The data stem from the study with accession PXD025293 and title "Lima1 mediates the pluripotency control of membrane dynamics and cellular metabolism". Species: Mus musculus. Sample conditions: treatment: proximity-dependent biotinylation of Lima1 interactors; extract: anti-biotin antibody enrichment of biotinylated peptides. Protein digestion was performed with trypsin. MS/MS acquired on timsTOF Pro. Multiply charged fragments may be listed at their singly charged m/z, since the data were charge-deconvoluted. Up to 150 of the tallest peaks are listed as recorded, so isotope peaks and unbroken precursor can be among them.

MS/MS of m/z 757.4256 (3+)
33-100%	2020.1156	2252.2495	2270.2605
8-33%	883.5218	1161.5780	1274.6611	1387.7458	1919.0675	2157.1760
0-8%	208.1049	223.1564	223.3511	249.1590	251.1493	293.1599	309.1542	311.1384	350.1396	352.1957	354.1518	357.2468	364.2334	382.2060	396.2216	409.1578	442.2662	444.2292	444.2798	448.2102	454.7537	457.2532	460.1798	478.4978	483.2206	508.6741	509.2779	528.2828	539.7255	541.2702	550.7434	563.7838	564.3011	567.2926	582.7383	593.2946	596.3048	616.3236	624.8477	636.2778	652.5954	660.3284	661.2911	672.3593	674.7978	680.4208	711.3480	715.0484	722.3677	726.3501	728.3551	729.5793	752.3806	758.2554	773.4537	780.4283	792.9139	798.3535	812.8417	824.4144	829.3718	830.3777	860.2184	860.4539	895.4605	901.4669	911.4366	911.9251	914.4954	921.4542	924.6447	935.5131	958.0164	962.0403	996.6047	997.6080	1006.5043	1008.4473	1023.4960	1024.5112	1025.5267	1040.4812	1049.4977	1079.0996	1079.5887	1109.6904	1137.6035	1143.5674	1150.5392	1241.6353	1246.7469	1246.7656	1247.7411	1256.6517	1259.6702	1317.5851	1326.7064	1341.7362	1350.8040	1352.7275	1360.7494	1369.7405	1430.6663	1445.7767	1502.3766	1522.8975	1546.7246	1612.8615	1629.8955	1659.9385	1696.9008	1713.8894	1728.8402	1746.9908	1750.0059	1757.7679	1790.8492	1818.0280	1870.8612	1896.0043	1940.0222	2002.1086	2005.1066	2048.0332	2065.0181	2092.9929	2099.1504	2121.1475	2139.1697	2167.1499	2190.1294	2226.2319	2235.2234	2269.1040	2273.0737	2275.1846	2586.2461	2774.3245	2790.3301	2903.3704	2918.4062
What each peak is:
a2 223.16
b2 251.15
b3 352.20
y3 357.25
int(LHL) 364.23
y8 2+ 442.27
y4 444.28
y12 2+ 680.42
y13 2+ 773.45
y8 883.52
b8 911.44
y9 996.60
b9-H2O 1006.50
b9 1024.51
y19 2+ 1079.10
y10 1109.69
b10-H2O 1143.57
b10 1161.58
y11 1246.75
y11 isotope 1247.74
b11-H2O 1256.65
b11 1274.66
b12-H2O 1369.74
b12 1387.75
b14 1612.86
y14 1659.94
b15 1713.89
y15 1746.99
y16 1818.03
b17-H2O 1896.00
y17 1919.07
y18-H2O 2002.11
y18 2020.12
y19-H2O 2139.17
y19 2157.18
p 2270.26
Plausible peptides:
* LHTTASNWLHLIPQTLSPLK [99%]
Elemental formula: C105H168N28O28
Calculated mass: 2269.2583 Da
Mass error: -1.5 ppm
Share of listed intensity explained: 67%
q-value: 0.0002
Protein: Cytoplasmic dynein 1 heavy chain 1 (Dync1h1, Q9JHU4)
Position in protein: 4378-4397
Protein's organism: Mus musculus
Precursor neutral mass: 2269.255 Da